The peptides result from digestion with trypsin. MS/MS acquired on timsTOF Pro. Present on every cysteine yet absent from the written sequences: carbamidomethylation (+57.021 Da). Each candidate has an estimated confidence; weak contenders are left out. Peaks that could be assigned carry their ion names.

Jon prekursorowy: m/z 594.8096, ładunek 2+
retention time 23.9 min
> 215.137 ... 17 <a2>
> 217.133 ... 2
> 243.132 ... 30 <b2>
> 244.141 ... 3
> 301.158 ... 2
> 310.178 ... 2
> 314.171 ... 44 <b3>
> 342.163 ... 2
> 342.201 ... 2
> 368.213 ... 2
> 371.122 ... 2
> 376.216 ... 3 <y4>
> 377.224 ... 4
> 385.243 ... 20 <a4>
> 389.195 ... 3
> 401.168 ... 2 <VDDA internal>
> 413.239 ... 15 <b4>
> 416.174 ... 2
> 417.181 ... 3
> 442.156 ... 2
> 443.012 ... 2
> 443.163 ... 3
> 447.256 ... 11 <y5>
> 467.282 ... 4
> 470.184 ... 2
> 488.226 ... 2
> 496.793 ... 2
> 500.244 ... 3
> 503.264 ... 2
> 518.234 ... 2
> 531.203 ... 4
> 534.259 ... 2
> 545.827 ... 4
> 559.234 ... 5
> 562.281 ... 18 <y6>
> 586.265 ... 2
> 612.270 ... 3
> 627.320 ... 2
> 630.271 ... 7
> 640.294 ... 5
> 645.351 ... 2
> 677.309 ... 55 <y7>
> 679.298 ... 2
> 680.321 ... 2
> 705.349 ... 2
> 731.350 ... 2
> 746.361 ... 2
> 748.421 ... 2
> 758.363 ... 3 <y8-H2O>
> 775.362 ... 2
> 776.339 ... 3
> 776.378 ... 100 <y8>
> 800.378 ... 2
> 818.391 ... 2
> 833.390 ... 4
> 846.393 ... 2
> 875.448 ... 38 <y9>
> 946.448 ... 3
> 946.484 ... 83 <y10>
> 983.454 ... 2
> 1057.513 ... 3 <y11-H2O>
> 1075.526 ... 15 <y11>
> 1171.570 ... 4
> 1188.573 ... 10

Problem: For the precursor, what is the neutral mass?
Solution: The value is 1187.605 Da, the product of (m/z − 1.00728) and 2.

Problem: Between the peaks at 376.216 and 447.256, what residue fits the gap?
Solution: Spacing 71.040 -> alanine (A), residue mass 71.037.

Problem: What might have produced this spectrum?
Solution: LEAVVDDASAAK 0.99

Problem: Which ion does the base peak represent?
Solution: Ion: y8. m/z: 776.378. Corresponds to the last 8 residues (VDDASAAK), charge 1+.